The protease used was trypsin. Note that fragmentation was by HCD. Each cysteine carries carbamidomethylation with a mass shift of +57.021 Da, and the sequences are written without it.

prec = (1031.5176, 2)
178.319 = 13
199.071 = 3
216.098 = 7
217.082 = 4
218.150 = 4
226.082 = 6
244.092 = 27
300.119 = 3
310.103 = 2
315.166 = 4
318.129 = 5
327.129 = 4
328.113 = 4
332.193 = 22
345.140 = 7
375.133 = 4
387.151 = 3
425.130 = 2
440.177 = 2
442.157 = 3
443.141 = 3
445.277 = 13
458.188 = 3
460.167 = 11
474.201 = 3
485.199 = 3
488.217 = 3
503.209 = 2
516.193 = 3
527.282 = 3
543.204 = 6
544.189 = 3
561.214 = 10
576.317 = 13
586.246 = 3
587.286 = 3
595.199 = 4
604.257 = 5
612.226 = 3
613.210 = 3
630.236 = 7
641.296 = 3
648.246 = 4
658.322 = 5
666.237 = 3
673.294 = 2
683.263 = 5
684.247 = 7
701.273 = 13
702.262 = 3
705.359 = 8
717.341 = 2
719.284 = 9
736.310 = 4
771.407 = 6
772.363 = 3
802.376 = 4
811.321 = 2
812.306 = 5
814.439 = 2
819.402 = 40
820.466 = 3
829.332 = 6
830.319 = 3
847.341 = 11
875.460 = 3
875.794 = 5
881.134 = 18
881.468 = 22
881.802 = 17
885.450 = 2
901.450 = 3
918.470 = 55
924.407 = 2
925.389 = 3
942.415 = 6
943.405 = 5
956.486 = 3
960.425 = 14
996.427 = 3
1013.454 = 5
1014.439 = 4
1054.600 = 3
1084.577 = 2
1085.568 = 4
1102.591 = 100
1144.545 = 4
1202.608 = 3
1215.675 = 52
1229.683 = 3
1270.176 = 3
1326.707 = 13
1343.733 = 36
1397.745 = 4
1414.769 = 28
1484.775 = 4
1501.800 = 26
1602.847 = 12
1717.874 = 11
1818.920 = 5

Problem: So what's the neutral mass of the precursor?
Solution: First m/z − 1.00728, then × 2: 2061.021 Da.

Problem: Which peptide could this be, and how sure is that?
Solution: NETDTSAQIAIVNEMINAK
Certainty: 0.90

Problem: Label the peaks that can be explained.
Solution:
* 218.150 = y2
* 332.193 = y3
* 445.277 = y4
* 576.317 = y5
* 705.359 = y6
* 819.402 = y7
* 918.470 = y8
* 1102.591 = y10
* 1215.675 = y11
* 1343.733 = y12
* 1414.769 = y13
* 1501.800 = y14
* 1602.847 = y15
* 1717.874 = y16
* 1818.920 = y17
* 244.092 = b2
* 345.140 = b3
* 460.167 = b4
* 561.214 = b5
* 648.246 = b6
* 719.284 = b7
* 847.341 = b8
* 960.425 = b9
* 1144.545 = b11
* 315.166 = y3-NH3
* 802.376 = y7-NH3
* 901.450 = y8-NH3
* 1084.577 = y10-H2O
* 1085.568 = y10-NH3
* 1326.707 = y12-NH3
* 1397.745 = y13-NH3
* 1484.775 = y14-NH3
* 226.082 = b2-H2O
* 327.129 = b3-H2O
* 328.113 = b3-NH3
* 442.157 = b4-H2O
* 443.141 = b4-NH3
* 543.204 = b5-H2O
* 544.189 = b5-NH3
* 630.236 = b6-H2O
* 701.273 = b7-H2O
* 702.262 = b7-NH3
* 829.332 = b8-H2O
* 830.319 = b8-NH3
* 942.415 = b9-H2O
* 943.405 = b9-NH3
* 1013.454 = b10-H2O
* 1014.439 = b10-NH3
* 216.098 = a2
* 199.071 = internal TD-H2O
* 217.082 = internal TD
* 300.119 = internal TDT-H2O
* 318.129 = internal TDT
* 375.133 = internal NEM
* 474.201 = internal VNEM
* 488.217 = internal NEMI

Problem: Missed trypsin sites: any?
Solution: No.

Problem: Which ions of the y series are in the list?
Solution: y2, y3, y4, y5, y6, y7, y8, y10, y11, y12, y13, y14, y15, y16 and y17.

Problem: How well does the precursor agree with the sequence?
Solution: Error in ppm: +7.7 (calculated m/z 1031.5097).

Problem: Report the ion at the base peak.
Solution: You are looking at y10 at m/z 1102.591, which corresponds to the last 10 residues (AIVNEMINAK), charge 1+.